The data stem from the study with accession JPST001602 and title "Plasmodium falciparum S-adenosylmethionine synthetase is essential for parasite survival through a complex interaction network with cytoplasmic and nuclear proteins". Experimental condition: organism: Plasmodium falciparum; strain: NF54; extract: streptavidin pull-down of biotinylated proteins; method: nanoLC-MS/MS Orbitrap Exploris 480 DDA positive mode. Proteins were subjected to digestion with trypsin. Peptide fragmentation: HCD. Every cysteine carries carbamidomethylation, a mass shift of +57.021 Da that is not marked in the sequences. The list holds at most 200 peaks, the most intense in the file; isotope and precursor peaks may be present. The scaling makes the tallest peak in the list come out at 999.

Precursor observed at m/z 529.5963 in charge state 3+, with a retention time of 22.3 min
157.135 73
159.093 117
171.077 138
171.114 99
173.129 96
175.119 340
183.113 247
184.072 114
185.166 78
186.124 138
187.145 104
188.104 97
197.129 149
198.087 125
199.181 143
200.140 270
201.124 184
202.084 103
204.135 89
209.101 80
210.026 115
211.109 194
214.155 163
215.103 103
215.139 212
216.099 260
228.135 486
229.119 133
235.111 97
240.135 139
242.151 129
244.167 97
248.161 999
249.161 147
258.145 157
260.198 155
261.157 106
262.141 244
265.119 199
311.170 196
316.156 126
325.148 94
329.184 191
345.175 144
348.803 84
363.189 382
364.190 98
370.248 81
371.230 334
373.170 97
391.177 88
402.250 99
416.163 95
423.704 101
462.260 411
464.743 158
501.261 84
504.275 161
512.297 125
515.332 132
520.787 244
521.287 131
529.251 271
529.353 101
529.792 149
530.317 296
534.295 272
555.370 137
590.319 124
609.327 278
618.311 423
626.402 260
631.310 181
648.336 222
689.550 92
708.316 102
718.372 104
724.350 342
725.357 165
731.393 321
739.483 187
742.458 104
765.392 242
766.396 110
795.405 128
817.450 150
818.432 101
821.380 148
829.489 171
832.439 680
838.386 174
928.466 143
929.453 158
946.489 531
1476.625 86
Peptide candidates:
1. KEIYNTNDFVDTK	99%
Chemical formula: C70H107N17O25
Calculated monoisotopic mass: 1585.7624 Da
Mass error: +2.9 ppm
Matched intensity: 25%
Bond coverage: 9 of 12
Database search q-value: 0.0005
Stretches of unproven order: K1-E2, T6-N7, T12-K13
Fragment matches: b2-H2O = 240.135, y2 = 248.161, b2 = 258.145, b5-NH3 2+ = 316.156, y3-H2O = 345.175, y3 = 363.189, y3 iso1 = 364.190, b3 = 371.230, b7-NH3 2+ = 423.704, y4 = 462.260, b4 = 534.295, y5 = 609.327, b5-NH3 = 631.310, b5 = 648.336, y6 = 724.350, y6 iso1 = 725.357
Probable second peptide in the scan: INTINIEDK (2+, m/z 530.29): b2 = 228.135, y2 = 262.141, b3 = 329.184, y5 = 618.311, y6 = 731.393, y7 = 832.439, y8 = 946.489